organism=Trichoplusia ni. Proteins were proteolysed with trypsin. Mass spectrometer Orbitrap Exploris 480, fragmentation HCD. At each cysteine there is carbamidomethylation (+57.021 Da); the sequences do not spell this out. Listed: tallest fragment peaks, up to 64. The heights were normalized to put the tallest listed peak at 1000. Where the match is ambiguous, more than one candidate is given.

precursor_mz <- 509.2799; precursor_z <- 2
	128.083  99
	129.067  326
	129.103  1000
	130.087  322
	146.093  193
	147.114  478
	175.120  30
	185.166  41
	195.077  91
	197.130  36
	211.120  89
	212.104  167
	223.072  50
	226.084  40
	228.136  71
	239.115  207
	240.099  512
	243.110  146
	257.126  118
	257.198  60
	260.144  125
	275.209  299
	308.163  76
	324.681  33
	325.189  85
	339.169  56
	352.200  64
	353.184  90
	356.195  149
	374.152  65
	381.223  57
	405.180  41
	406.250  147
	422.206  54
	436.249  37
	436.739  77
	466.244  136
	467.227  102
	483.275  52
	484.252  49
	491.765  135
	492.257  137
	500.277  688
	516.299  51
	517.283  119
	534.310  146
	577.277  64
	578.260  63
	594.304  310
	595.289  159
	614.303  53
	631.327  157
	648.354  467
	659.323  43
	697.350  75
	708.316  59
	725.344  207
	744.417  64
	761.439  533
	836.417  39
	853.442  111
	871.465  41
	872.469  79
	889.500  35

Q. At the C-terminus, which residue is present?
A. Residue: lysine (K).

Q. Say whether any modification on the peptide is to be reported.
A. None.

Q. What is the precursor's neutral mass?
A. It comes to 1016.545 Da, via (m/z − 1.00728) × 2.

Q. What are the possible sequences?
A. QQLNQMKK, probability 99%

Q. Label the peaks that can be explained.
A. 129.103 (y1-H2O), 130.087 (y1-NH3), 147.114 (y1), 228.136 (internal LN), 239.115 (b2-H2O), 240.099 (b2-NH3), 243.110 (internal NQ), 257.126 (b2), 257.198 (y2-H2O), 260.144 (internal MK), 275.209 (y2), 324.681 (y5++), 352.200 (b3-H2O), 353.184 (b3-NH3), 356.195 (internal QLN), 374.152 (internal NQM), 381.223 (y6++), 406.250 (y3), 436.739 (y7-NH3++), 466.244 (b4-H2O), 467.227 (b4-NH3), 484.252 (b4), 500.277 (precursor-H2O++), 516.299 (y4-H2O), 517.283 (y4-NH3), 534.310 (y4), 594.304 (b5-H2O), 595.289 (b5-NH3), 631.327 (y5-NH3), 648.354 (y5), 725.344 (b6-H2O), 744.417 (y6-NH3), 761.439 (y6), 853.442 (b7-H2O), 872.469 (y7-NH3), 889.500 (y7)

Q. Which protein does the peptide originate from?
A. Protein enabled (LOC113505047, A0A7E5WRE6), residues 527 to 534.

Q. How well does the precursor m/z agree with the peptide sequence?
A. The expected m/z is 509.2791, making the error +1.5 ppm.